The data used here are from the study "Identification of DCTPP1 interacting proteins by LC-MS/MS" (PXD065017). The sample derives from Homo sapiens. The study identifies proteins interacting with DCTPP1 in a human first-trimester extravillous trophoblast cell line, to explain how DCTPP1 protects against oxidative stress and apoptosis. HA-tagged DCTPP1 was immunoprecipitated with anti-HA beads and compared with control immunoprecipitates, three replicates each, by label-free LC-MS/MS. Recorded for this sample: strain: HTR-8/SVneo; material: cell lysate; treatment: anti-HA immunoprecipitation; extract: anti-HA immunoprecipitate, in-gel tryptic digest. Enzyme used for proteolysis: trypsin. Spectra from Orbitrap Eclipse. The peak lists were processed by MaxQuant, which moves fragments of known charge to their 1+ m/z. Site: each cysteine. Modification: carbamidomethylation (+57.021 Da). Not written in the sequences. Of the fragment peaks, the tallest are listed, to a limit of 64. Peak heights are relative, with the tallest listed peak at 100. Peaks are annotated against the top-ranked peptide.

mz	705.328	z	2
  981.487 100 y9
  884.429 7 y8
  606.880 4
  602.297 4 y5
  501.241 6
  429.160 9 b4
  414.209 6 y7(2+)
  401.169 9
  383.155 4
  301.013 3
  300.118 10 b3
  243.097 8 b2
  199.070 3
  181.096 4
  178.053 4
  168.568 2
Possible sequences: {"[Delta:H(2)C(2)]-TDGEPGPQGWSPR": 0.85}
Calculated mass: 1408.6371 Da
Bond coverage: 6 of 12
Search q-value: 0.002
Protein: dCTP pyrophosphatase 1 (DCTPP1, Q9H773)
Position in protein: 75-87
Species: Homo sapiens
Precursor neutral mass: 1408.641 Da
Residues whose order the peaks leave open: T1-D2, P7-Q8, G9-R13